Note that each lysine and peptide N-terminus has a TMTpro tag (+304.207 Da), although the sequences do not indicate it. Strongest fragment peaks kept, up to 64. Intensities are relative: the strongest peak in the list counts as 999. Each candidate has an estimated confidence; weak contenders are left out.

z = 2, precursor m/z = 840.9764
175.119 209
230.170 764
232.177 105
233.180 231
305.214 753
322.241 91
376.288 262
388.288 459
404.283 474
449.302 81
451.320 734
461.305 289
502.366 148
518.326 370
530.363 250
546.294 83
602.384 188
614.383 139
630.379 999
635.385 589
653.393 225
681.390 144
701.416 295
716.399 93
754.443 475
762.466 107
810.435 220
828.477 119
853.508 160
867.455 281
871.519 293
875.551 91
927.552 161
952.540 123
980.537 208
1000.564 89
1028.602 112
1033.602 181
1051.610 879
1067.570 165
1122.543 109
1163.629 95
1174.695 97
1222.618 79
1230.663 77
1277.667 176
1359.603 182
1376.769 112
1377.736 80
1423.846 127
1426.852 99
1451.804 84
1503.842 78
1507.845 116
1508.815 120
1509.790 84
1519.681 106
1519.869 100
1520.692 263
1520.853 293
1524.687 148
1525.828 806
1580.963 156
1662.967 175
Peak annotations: 451.32 -> y1 +K; 614.38 -> y2 +Y; 701.42 -> y3 +S; 871.52 -> y5 +GI; 1000.56 -> y6 +E; 1163.63 -> y7 +Y; 1277.67 -> y8 +N; 404.28 -> b1 +V; 518.33 -> b2 +N; 681.39 -> b3 +Y; 810.44 -> b4 +E; 867.46 -> b5 +G; 980.54 -> b6 +I; 1067.57 -> b7 +S; 853.51 -> y5-H2O; 376.29 -> a1; 653.39 -> a3; 952.54 -> a6; 305.21 -> cleaved tag
Assignment: VNYEGISYK
Posterior probability: 99%
Could also be: -
Calculated mass: 1679.9380 Da | Mass error: +0.2 ppm | Explained intensity: 34% | Bond coverage: 8 of 8 | Observed mass: 1679.938 Da | Termini: one end was not made by the enzyme

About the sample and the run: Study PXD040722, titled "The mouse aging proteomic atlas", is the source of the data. Derived from Mus musculus. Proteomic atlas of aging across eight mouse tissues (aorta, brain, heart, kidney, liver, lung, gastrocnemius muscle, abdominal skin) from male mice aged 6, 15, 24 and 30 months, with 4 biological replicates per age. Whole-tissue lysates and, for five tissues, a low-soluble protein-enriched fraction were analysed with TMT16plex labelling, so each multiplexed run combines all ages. Enzyme: trypsin. MS/MS acquired on Orbitrap Fusion Lumos.